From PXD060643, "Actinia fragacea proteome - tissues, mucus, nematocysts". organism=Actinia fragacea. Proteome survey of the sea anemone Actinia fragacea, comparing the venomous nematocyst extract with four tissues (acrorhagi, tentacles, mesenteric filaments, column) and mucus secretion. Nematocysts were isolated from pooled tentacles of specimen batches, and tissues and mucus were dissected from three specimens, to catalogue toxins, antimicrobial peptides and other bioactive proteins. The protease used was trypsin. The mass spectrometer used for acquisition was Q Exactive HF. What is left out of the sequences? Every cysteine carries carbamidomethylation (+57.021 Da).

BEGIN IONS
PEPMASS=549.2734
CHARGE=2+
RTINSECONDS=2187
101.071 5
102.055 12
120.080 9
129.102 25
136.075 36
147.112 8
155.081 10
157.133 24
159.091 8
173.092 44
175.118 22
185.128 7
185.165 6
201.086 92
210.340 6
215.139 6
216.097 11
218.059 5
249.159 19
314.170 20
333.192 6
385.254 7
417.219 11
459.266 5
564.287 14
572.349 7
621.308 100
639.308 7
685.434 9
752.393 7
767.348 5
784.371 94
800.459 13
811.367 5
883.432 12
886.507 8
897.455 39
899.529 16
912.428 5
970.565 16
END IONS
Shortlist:
* AELYGFNQR (99%)
Precursor mass error: +1.9 ppm
Intensity explained: 66%
Cleavages seen: 6 of 8
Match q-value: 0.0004
Protein match: Uncharacterized protein LOC116297801 (LOC116297801, A0A6P8I9V9)
Neutral mass: 1096.532 Da
Peak annotations: 621.308 (y5+); 784.371 (y6+); 201.086 (b2+); 173.092 (a2+); 897.455 (y7+); 136.075 (imm Y); 175.118 (y1+); 314.170 (b3+); 564.287 (y4+); 102.055 (imm E); 417.219 (y3+); 120.080 (imm F); 767.348 (y6-NH3+); 101.071 (imm Q)